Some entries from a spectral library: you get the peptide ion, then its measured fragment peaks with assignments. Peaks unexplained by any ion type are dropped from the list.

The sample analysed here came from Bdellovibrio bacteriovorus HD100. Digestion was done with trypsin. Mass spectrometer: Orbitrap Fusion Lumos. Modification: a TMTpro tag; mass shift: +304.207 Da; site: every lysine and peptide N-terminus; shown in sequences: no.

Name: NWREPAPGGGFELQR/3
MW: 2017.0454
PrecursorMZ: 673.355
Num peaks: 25
175.119 43 y1
269.124 12 int PGGG
286.151 10 y2-NH3
381.222 27 b3^2
416.261 31 y3
419.257 15 b1
437.231 15 b4-NH3^2
445.743 26 b4^2
480.748 24 y9^2
529.788 18 b6^2
663.846 26 b10^2
737.379 22 b11^2
744.413 10 b3-NH3
749.387 13 y6
801.902 81 b12^2
806.415 12 y7
858.442 12 b13^2
863.435 29 y8
873.453 30 b4-NH3
960.489 88 y9
1031.523 12 y10
1058.566 8 b6
1128.578 100 y11
1239.616 11 y12-H2O
1257.617 19 y12
Confidence: 0.99

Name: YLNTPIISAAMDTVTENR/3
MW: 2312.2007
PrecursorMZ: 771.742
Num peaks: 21
175.119 8 y1
183.149 17 int PI-CO
211.144 12 int PI
289.162 18 y2
468.278 36 b1
519.252 17 y4
581.362 25 b2
618.321 8 y5
695.404 42 b3
719.367 41 y6
768.461 12 a4
778.441 26 b4-H2O
796.453 100 b4
834.395 33 y7
965.438 34 y8
978.595 10 a6
1006.597 30 b6
1036.474 46 y9
1107.508 20 y10
1194.540 43 y11
1307.626 20 y12
Confidence: 0.99

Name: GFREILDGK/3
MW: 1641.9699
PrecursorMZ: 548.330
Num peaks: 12
305.214 26 tag ion
333.205 10 b3^2
389.213 12 b4-NH3^2
451.319 45 y1
508.340 91 y2
568.324 100 b7^2
623.368 44 y3
648.378 16 b3-NH3
736.452 23 y4
777.419 43 b4-NH3
890.498 14 b5-NH3
1135.635 21 b7
Confidence: 0.99